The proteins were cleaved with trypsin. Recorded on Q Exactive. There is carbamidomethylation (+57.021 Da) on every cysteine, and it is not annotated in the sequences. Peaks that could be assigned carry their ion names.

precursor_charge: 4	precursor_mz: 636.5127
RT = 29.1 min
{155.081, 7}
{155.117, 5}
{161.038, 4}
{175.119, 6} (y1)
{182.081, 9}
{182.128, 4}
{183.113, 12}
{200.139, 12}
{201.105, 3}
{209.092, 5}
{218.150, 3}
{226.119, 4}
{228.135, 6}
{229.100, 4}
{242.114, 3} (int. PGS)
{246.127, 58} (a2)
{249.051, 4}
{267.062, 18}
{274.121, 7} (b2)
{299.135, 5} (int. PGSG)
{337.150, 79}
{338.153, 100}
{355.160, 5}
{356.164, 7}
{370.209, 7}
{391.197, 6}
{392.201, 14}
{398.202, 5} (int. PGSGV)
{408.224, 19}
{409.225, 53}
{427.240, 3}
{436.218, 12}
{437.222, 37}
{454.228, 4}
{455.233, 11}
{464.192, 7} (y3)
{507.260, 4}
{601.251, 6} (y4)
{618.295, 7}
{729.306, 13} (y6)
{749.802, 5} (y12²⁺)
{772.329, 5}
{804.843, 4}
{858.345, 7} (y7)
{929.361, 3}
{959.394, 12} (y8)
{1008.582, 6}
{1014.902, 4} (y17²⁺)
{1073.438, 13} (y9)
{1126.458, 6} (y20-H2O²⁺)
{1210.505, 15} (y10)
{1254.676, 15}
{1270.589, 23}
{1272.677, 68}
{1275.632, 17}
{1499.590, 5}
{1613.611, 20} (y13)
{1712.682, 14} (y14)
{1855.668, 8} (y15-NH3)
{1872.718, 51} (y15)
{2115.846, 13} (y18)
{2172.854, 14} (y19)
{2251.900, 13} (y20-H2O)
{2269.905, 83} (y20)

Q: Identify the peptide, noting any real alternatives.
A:
#1 CLPGSGVCVDCQHNTEGAHCER 0.99

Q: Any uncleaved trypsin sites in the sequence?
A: Zero.

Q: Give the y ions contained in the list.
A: y1, y3, y4, y6, y7, y8, y9, y10, y12, y13, y14, y15, y17, y18, y19 and y20.

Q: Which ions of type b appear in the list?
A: b2.